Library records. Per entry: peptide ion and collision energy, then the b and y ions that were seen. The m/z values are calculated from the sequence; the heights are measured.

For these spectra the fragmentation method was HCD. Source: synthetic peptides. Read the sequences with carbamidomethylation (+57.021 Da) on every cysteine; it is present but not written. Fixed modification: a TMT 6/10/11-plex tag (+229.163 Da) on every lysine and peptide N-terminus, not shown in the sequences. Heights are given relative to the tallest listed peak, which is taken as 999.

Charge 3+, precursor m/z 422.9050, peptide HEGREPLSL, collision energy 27
110.071 20 Imm-H
132.102 340 y1
184.118 20 b1++
219.134 390 y2
355.201 40 b4++
367.229 50 b1
419.722 170 b5++
468.248 270 b6++
496.272 30 b2
524.790 999 b7++
553.293 70 b3
568.307 839 b8++

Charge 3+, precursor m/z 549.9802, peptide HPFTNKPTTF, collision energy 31
166.086 140 y1
232.645 20 b2++
267.134 170 y2
306.179 60 b3++
356.703 30 b4++
367.229 529 b1
368.182 10 y3
413.724 40 b5++
464.282 20 b2
465.234 170 y4
592.353 999 b6++
611.350 60 b3
641.356 40 y9++
691.403 50 b8++
712.398 30 b4
741.927 40 b9++
822.492 90 y5
826.441 50 b5
936.535 80 y6
1037.583 130 y7

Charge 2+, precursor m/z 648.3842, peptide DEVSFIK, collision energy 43
345.197 839 b1
376.276 789 y1
474.240 999 b2
489.360 280 y2
573.308 360 b3
636.428 120 y3
660.340 440 b4
723.460 180 y4
807.409 220 b5
822.529 60 y5
920.493 70 b6
951.571 40 y6